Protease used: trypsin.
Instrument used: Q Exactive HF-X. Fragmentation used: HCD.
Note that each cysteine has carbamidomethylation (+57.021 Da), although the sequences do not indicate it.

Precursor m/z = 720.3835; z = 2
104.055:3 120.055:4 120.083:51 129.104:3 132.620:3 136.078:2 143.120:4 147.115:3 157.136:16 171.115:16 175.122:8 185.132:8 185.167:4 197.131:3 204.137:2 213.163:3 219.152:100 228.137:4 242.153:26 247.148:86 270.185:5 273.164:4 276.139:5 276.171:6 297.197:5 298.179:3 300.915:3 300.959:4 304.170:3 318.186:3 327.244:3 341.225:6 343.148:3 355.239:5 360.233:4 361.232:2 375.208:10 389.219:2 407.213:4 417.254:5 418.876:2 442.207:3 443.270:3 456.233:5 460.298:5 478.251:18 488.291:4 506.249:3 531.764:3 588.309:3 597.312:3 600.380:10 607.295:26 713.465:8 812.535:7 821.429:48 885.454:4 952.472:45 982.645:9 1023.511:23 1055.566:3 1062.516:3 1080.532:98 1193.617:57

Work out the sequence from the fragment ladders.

At charge 2+, a precursor m/z of 720.3835 gives a neutral mass of 1438.752 Da.

In the y series, reading runs from the C-terminus and begins at water plus a proton (19.018):
y1 175.122: +156.104 = R
y2 276.171: +101.049 = T
y3 407.213: +131.042 = M
y4 478.251: +71.038 = A
y5 607.295: +129.044 = E
y7 821.429: +214.134 = a gap, perhaps L/I + T
y8 952.472: +131.043 = M
y9 1023.511: +71.039 = A
y10 1080.532: +57.021 = G
y11 1193.617: +113.085 = L/I
The whole peptide (MH+) lies 246.14 above the last y ion, matching a gap, perhaps F + V

With a proton (1.007) as the starting point, the b ladder from the N-terminus reads:
b2 247.148: +246.141 = a gap, perhaps F + V
b3 360.233: +113.085 = L/I
b4 417.254: +57.021 = G
b5 488.291: +71.037 = A

Combined: <gap 246.141>LGAM<gap 214.134>EAMTR. These steps give only the mass of each gap. Mass does not tell L from I, so L stands for either.

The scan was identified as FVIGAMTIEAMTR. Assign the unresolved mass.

- FV: calculated 246.137, observed 246.141
- TI: calculated 214.132, observed 214.134
Peptide mass: 1438.731 Da (calculated).

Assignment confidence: high
Ion assignments: immonium M at 104.055; immonium F at 120.083; internal-IG-28 at 143.120; internal-IG at 171.115; y1 at 175.122; internal-VI-28 at 185.167; internal-VI at 213.163; a2 at 219.152; internal-IGA at 242.153; b2 at 247.148; internal-VIG at 270.185; y2 at 276.171; internal-VIGA at 341.225; b3 at 360.233; y3 at 407.213; b4 at 417.254; a5 at 460.298; y4 at 478.251; b5 at 488.291; y10-18^2 at 531.764; y11-18^2 at 588.309; y11^2 at 597.312; y5 at 607.295; y7 at 821.429; y8 at 952.472; y9 at 1023.511; y10-18 at 1062.516; y10 at 1080.532; y11 at 1193.617